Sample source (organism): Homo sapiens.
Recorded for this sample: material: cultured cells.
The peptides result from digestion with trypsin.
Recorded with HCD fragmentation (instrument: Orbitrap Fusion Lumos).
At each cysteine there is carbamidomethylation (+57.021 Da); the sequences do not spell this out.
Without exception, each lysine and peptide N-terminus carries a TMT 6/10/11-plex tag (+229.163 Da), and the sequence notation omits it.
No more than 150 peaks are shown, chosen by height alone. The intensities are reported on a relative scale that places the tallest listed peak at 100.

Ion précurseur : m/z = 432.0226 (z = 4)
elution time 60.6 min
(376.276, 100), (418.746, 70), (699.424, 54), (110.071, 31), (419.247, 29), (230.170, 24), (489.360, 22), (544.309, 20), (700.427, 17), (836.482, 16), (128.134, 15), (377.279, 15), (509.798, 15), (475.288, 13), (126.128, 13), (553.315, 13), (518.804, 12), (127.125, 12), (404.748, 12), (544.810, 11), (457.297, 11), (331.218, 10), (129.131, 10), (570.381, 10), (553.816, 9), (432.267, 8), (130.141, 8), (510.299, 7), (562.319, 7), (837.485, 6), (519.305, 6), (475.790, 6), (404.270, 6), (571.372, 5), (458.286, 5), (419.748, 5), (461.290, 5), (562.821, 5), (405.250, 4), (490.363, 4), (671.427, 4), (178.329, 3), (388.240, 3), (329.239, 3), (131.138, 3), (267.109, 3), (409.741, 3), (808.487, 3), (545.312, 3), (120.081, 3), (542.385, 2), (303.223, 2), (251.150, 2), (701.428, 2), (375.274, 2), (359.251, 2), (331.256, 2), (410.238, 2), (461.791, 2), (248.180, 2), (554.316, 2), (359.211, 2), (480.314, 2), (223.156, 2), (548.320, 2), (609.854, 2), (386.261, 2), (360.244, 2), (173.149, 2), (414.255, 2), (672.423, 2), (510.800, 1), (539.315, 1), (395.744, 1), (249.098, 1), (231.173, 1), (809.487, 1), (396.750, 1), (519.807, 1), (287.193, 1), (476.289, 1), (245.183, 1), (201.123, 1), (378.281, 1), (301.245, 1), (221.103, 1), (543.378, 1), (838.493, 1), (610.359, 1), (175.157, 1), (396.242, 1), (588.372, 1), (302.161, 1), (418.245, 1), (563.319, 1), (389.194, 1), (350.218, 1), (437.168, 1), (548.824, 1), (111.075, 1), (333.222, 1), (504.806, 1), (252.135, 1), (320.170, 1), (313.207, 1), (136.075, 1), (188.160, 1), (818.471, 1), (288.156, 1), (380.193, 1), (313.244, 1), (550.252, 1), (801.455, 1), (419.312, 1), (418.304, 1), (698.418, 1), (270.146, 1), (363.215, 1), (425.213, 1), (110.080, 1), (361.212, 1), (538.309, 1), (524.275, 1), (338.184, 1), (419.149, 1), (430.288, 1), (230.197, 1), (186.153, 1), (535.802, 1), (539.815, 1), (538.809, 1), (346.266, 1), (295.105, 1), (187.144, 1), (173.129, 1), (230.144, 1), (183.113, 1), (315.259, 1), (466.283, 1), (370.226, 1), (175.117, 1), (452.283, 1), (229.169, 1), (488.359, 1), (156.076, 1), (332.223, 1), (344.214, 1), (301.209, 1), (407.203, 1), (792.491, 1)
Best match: VQIEHISSLIK
Estimated confidence: 0.99
Alternatives: none close
Mass error: +0.6 ppm
Cleavages seen: 10 of 10
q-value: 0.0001
Precursor neutral mass: 1724.061 Da
Peak assignments: 376.276 y1; 489.360 y2; 245.183 y2++; 466.283 y10+++; 329.239 b1; 457.297 b2; 570.381 b3; 699.424 b4; 836.482 b5; 418.746 b5++; 475.288 b6++; 518.804 b7++; 562.319 b8++; 359.251 y1-NH3; 818.471 b5-H2O; 409.741 b5-H2O++; 509.798 b7-H2O++; 553.315 b8-H2O++; 609.854 b9-H2O++; 301.245 a1; 542.385 a3; 671.427 a4; 808.487 a5; 173.129 internal IS-CO; 183.113 internal IS-H2O; 201.123 internal IS; 223.156 internal HI-CO; 249.098 internal EH-H2O; 251.150 internal HI; 267.109 internal EH; 270.146 internal ISS-H2O; 288.156 internal ISS; 320.170 internal HIS-H2O; 338.184 internal HIS; 380.193 internal IEH; 425.213 internal HISS; 110.071 imm H; 230.170 cleaved tag; 126.128 tag reporter; 127.125 tag reporter; 128.134 tag reporter; 129.131 tag reporter; 130.141 tag reporter; 131.138 tag reporter; 111.075 imm H iso1; 231.173 cleaved tag iso1; 377.279 y1 iso1; 378.281 y1 iso2; 410.238 b5-H2O++ iso1; 419.247 b5++ iso1; 419.748 b5++ iso2; 475.790 b6++ iso1; 476.289 b6++ iso2; 490.363 y2 iso1; 510.299 b7-H2O++ iso1; 510.800 b7-H2O++ iso2; 519.305 b7++ iso1; 519.807 b7++ iso2; 553.816 b8-H2O++ iso1; 554.316 b8-H2O++ iso2; 562.821 b8++ iso1; 563.319 b8++ iso2; 610.359 b9-H2O++ iso1; 700.427 b4 iso1; 701.428 b4 iso2; 809.487 a5 iso1; 837.485 b5 iso1; 838.493 b5 iso2